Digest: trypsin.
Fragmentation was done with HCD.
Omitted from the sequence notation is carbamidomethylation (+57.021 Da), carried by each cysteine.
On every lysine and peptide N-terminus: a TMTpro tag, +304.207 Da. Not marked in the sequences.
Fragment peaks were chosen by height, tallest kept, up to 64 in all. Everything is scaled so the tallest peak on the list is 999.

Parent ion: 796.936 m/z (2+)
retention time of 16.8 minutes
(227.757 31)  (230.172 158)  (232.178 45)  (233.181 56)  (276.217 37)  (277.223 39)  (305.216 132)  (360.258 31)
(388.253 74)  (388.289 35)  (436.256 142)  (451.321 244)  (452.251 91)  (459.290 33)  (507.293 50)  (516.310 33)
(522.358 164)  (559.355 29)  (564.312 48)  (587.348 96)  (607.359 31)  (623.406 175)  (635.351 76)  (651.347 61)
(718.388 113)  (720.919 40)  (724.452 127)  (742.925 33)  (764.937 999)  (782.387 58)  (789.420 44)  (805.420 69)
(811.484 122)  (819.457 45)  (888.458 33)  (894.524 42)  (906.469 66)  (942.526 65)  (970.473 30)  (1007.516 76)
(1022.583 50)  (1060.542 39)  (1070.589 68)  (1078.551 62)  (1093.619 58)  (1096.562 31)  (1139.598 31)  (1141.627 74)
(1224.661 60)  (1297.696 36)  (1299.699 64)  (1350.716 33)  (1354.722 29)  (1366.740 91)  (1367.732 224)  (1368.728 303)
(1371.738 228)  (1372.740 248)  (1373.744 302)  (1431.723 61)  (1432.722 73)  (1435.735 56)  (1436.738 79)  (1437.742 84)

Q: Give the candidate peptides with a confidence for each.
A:
- M[Oxidation]AGAMSTTAK: 95%

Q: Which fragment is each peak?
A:
451.321 y1
522.358 y2
623.406 y3
724.452 y4
811.484 y5
942.526 y6
1070.589 y8
1141.627 y9
452.251 b1
651.347 b4
782.387 b5
970.473 b7
459.290 b2-CH4SO
516.310 b3-CH4SO
587.348 b4-CH4SO
718.388 b5-CH4SO
805.420 b6-CH4SO
906.469 b7-CH4SO
1007.516 b8-CH4SO
1078.551 b9-CH4SO
764.937 precursor-CH4SO++
305.216 whole tag

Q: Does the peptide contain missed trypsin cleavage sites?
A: None present.

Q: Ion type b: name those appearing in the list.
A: b1, b4, b5 and b7.